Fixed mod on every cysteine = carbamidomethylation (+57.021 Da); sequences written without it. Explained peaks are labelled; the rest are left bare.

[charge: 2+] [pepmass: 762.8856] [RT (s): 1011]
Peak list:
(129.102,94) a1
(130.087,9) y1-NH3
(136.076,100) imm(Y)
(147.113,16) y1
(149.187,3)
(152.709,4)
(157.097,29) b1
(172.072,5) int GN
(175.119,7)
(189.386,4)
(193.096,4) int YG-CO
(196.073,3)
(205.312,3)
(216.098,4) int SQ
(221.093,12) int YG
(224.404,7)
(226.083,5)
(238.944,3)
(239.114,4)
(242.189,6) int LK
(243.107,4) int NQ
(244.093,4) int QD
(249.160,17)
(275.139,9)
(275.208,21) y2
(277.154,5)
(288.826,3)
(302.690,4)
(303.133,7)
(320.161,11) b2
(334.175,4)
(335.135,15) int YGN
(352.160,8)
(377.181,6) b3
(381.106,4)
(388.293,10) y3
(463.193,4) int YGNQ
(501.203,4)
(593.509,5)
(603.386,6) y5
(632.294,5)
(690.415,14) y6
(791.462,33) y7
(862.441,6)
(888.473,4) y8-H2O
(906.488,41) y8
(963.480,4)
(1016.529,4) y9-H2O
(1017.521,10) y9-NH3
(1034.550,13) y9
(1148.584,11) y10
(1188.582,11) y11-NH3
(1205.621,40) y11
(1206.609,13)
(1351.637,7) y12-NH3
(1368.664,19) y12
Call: (+43.01)-IYGNQDTSSQLKK
Reliability: very likely
Not ruled out: none found
Calculated monoisotopic mass: 1523.7580 Da | Error: -0.9 ppm | Explained intensity: 80% | Bond coverage: 11 of 12 | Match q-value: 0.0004 | Protein: Inter-alpha-trypsin inhibitor heavy chain H2 (ITIH2, P19823) | Protein positions: 476-488 | Neutral mass: 1523.757 Da

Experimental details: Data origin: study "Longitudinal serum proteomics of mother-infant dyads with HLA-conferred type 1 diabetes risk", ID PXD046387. The sample is from Homo sapiens. The sample: material: serum; clinical group: HLA-conferred type 1 diabetes risk; time: time of delivery. Cleaved with trypsin. Acquired on Q Exactive HF with HCD.